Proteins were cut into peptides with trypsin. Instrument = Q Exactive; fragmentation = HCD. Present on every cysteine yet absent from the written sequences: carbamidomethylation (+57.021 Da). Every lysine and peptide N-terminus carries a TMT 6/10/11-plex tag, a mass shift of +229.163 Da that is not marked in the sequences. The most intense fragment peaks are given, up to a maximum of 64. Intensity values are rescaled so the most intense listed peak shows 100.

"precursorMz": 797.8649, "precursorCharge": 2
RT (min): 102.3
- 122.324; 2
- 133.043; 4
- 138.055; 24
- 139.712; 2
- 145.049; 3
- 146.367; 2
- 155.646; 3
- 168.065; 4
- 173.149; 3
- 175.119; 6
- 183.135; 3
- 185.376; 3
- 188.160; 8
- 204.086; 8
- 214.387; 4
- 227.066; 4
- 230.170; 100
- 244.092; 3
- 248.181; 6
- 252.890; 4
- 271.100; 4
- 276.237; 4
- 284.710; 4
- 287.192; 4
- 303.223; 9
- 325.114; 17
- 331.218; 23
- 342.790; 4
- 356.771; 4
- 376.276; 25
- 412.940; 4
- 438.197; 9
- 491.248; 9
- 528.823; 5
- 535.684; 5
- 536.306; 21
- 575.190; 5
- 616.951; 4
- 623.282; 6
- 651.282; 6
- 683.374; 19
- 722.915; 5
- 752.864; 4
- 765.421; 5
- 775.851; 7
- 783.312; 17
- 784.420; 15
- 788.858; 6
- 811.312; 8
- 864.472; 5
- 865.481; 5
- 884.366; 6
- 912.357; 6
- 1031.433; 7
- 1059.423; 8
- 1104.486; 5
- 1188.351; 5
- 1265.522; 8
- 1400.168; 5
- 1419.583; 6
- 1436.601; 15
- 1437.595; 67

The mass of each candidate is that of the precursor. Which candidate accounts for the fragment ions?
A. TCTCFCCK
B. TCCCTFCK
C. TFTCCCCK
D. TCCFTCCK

Option B, TCCCTFCK. Matches (b and y ions) = 6 for A, 11 for B, 4 for C and 7 for D.

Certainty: 99%
Explained peaks: immonium C(cam) = 133.043, cleaved tag = 230.170, a1 = 303.223, b1 = 331.218, y1 = 376.276, b2 = 491.248, y2 = 536.306, a3 = 623.282, b3 = 651.282, y3 = 683.374, a4 = 783.312, y4 = 784.420, parent-H2O²⁺ = 788.858, b4 = 811.312, a5 = 884.366, b5 = 912.357, a6 = 1031.433, b6 = 1059.423, y6 = 1104.486